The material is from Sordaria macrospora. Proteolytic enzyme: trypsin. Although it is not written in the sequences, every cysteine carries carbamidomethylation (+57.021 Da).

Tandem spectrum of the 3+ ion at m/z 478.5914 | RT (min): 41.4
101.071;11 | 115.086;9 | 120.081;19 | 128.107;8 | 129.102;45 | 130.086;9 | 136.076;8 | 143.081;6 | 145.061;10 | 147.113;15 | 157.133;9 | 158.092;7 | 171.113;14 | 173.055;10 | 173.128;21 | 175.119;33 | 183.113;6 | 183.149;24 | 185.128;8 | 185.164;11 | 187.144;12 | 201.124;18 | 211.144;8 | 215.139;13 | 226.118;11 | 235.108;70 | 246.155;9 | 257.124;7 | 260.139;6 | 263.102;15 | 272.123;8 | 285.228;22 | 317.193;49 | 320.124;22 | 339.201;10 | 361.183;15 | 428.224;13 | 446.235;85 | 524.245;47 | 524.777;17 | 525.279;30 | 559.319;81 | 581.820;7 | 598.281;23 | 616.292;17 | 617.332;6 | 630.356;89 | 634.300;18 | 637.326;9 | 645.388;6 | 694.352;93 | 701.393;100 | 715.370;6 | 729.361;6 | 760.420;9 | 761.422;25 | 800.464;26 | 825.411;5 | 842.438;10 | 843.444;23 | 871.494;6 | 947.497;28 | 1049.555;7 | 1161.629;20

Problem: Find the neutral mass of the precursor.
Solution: Applying (m/z − 1.00728) × 3 yields 1432.752 Da.

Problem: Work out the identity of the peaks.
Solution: 175.119 [y1], 246.155 [y2], 317.193 [y3], 446.235 [y4], 559.319 [y5], 630.356 [y6], 701.393 [y7], 800.464 [y8], 871.494 [y9], 617.332 [y13++], 201.124 [b2], 634.300 [b7], 158.092 [y1-NH3], 428.224 [y4-H2O], 183.113 [b2-H2O], 616.292 [b7-H2O], 715.370 [b8-H2O], 173.128 [a2], 115.086 [int AA-CO], 143.081 [int AA], 157.133 [int AL-CO], 171.113 [int AV], 185.128 [int AL], 272.123 [int EAA]

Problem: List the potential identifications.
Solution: VTSSSTAVAALEAAR (confident, 99%)

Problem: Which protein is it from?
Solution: Fructose-bisphosphate aldolase (SMACR_08213, A0A8S8ZDL3), residues 38 to 52.

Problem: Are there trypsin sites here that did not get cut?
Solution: The peptide contains none.

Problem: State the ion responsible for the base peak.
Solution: m/z 701.393 represents y7, namely the last 7 residues (AALEAAR), charge 1+.